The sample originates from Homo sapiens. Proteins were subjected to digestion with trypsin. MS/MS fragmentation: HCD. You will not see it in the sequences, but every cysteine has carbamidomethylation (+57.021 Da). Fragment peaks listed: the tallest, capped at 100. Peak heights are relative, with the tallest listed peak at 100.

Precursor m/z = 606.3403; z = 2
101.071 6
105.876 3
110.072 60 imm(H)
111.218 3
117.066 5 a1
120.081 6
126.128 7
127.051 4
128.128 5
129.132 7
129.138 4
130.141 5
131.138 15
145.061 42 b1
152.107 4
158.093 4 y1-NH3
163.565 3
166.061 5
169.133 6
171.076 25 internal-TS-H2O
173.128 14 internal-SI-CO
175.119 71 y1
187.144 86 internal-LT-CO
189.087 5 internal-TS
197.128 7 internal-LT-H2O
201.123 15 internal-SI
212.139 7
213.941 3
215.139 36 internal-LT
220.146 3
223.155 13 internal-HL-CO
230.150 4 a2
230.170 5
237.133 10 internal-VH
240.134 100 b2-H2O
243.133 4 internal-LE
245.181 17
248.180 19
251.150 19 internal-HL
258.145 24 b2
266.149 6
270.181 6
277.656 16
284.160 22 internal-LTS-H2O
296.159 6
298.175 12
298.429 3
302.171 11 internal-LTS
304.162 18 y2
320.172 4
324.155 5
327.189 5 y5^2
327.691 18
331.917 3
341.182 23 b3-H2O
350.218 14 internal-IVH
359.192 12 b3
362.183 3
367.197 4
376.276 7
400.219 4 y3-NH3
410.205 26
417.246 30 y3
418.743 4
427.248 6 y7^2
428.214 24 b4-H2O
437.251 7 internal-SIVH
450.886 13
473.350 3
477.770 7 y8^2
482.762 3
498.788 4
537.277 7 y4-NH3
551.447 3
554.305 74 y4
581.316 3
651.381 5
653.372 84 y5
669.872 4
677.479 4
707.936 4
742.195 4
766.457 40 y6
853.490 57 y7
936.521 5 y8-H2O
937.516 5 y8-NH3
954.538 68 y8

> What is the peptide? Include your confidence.
1. [Carbamyl]-TLTSIVHLER, 99%